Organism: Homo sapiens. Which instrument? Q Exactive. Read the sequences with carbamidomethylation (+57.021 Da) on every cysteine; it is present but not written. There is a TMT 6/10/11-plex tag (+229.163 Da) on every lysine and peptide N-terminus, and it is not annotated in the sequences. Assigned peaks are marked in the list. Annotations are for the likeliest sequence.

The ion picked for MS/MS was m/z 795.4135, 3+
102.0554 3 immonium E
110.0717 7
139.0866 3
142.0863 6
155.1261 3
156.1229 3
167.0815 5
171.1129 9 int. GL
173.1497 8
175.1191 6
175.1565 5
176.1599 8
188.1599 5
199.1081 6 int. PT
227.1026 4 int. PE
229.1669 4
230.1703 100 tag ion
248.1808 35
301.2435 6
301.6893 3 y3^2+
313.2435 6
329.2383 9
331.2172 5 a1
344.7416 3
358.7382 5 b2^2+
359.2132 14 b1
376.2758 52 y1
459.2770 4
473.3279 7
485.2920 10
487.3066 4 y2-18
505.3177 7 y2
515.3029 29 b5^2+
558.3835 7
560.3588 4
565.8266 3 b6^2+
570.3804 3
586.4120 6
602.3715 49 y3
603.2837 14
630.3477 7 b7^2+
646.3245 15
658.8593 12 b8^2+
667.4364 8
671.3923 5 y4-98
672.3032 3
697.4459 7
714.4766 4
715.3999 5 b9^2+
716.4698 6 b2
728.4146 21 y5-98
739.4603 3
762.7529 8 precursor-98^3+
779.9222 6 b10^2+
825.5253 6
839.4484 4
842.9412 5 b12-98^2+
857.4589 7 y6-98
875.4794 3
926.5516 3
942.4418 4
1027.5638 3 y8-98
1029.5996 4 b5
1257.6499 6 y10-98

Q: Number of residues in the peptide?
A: Length: 15 residues.

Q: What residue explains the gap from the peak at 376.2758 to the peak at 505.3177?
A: With a residue mass of 129.0426, glutamate (E) matches the gap of 129.0419.

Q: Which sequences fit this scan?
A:
#1 EKPTDTEGLEGS[Phospho]PEK (0.99)

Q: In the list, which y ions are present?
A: y1, y2 and y3.

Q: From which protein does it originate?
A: Protein phosphatase 1 regulatory subunit 12B (PPP1R12B, O60237), residues 676 to 690.